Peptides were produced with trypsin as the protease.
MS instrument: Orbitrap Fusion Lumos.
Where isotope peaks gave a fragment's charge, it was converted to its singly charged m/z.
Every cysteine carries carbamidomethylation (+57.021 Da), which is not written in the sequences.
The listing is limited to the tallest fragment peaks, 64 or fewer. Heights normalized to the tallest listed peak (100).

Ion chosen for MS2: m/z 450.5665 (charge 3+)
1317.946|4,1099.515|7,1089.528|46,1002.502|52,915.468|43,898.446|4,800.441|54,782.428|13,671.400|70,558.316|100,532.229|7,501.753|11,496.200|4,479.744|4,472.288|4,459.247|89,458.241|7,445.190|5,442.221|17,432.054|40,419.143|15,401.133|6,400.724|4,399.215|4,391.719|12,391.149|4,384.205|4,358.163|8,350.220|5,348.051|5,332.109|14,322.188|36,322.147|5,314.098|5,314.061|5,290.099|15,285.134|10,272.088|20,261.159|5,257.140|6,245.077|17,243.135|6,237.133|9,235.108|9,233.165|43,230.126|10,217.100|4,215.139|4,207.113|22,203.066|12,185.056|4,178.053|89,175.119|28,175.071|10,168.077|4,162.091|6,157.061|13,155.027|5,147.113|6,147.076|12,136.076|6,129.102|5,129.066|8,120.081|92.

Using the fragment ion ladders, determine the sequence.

The precursor at m/z 450.5665 with charge 3+ has a neutral mass of 1348.678 Da.

Here is the y series, read from the C-terminus and starting from water plus a proton (19.018):
y1 175.119: +156.101 = R
y2 322.188: +147.069 = F
y3 459.247: +137.059 = H
y4 558.316: +99.069 = V
y5 671.400: +113.084 = L/I
y6 800.441: +129.041 = E
y7 915.468: +115.027 = D
y8 1002.502: +87.034 = S
y9 1089.528: +87.026 = S
The gap from the last y ion to the whole peptide (MH+) is 260.16, which corresponds to a gap, perhaps F + L/I

The steps fix [260.16 Da]SSDELVHFR, where a mass stands for residues that they leave open. Mass does not tell L from I, so L stands for either.

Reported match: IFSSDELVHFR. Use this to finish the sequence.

260.16 Da is IF, whose residues add up to 260.152.
The peptide's calculated mass is 1348.678 Da.

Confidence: almost certain
Fragment annotation: y1 at 175.119; y2 at 322.188; y3 at 459.247; y3^2 at 230.126; y4 at 558.316; y5 at 671.400; y6 at 800.441; y6^2 at 400.724; y7 at 915.468; y7^2 at 458.241; y8 at 1002.502; y8^2 at 501.753; y9 at 1089.528; b2 at 261.159; y3-NH3 at 442.221; y6-H2O at 782.428; y6-H2O^2 at 391.719; y7-NH3 at 898.446; a2 at 233.165; internal-SS-CO at 147.076; internal-SS-H2O at 157.061; internal-SS at 175.071; internal-SD-H2O at 185.056; internal-SD at 203.066; internal-FS-CO at 207.113; internal-EL-CO at 215.139; internal-FS at 235.108; internal-VH at 237.133; internal-EL at 243.135; internal-DE at 245.077; internal-HF-CO at 257.140; internal-SSD-H2O at 272.088; internal-HF at 285.134; internal-SSD at 290.099; internal-SDE-H2O at 314.098; internal-SDE at 332.109; internal-LVH at 350.220; internal-DEL at 358.163; internal-VHF at 384.205; internal-SSDE at 419.143; internal-SDEL at 445.190; imm. F at 120.081